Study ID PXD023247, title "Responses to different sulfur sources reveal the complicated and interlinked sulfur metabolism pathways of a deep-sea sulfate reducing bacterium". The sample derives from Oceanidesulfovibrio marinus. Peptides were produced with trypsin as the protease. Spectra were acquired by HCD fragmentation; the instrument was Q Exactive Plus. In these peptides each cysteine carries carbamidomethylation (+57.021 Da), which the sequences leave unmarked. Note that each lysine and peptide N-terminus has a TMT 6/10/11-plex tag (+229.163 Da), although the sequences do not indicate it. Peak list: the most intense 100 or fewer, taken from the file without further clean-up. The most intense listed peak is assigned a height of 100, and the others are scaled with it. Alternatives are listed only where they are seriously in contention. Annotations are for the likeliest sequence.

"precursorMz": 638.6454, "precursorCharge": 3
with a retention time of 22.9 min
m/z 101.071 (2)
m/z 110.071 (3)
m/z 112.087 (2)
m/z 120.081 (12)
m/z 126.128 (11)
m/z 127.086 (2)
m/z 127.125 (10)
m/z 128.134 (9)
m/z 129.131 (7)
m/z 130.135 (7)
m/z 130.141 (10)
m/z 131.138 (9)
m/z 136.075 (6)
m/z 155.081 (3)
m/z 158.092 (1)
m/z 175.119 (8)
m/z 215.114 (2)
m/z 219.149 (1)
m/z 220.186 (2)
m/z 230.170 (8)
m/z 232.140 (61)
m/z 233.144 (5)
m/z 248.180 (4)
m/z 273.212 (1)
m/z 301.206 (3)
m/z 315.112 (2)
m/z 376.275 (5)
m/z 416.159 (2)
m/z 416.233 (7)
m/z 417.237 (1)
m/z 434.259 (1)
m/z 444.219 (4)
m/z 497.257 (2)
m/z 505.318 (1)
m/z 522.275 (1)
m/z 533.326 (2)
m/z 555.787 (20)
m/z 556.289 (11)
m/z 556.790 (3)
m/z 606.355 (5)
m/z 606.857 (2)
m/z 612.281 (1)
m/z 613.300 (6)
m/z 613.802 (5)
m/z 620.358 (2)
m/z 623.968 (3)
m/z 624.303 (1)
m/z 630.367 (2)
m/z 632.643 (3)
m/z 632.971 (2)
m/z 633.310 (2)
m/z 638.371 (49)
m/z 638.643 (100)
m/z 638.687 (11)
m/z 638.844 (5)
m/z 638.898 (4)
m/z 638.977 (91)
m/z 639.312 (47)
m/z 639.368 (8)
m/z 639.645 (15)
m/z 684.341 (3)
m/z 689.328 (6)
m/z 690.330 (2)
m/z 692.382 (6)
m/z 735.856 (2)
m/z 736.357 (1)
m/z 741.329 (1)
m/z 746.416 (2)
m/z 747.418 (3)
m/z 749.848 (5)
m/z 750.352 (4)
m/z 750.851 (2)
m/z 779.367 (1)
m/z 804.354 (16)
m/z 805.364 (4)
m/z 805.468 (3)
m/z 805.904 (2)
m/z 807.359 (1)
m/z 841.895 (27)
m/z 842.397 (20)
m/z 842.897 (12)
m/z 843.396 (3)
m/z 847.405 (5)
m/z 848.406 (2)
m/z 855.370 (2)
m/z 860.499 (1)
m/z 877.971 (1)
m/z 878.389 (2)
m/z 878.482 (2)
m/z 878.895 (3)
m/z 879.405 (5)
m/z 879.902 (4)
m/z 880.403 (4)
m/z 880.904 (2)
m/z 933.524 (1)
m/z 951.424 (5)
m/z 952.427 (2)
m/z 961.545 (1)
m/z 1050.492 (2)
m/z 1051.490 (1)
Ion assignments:
  175.119 y(1)
  232.140 y(2)
  444.219 y(4)
  555.787 y(9)^2+
  613.300 y(10)^2+
  749.848 y(13)^2+
  807.359 y(14)^2+
  301.206 b(1)
  416.233 b(2)
  689.328 b(5)
  804.354 b(6)
  951.424 b(7)
  1050.492 b(8)
  735.856 b(11)^2+
  841.895 b(13)^2+
  158.092 y(1)-NH3
  215.114 y(2)-NH3
  684.341 y(6)-NH3
  847.405 y(7)-NH3
  741.329 y(13)-NH3^2+
  273.212 a(1)
  632.643 p-H2O^3+
  638.643 p^3+
  112.087 imm(R-NH3)
  120.081 imm(F)
  136.075 imm(Y)
  230.170 whole tag
  126.128 reporter ion
  127.125 reporter ion
  128.134 reporter ion
  129.131 reporter ion
  130.135 reporter ion
  130.141 reporter ion
  131.138 reporter ion
  233.144 y(2) isotope
  417.237 b(2) isotope
  556.289 y(9)^2+ isotope
  556.790 y(9)^2+ 2nd isotope
  613.802 y(10)^2+ isotope
  690.330 b(5) isotope
  736.357 b(11)^2+ isotope
  750.352 y(13)^2+ isotope
  750.851 y(13)^2+ 2nd isotope
  805.364 b(6) isotope
  842.397 b(13)^2+ isotope
  842.897 b(13)^2+ 2nd isotope
  843.396 b(13)^2+ 3rd isotope
  848.406 y(7)-NH3 isotope
  952.427 b(7) isotope
  1051.490 b(8) isotope
Potential peptides:
1. ADGTDDFVYTRPDGR (near certain)
Residues whose order the peaks leave open: G3-D5, Y9-R11, P12-D13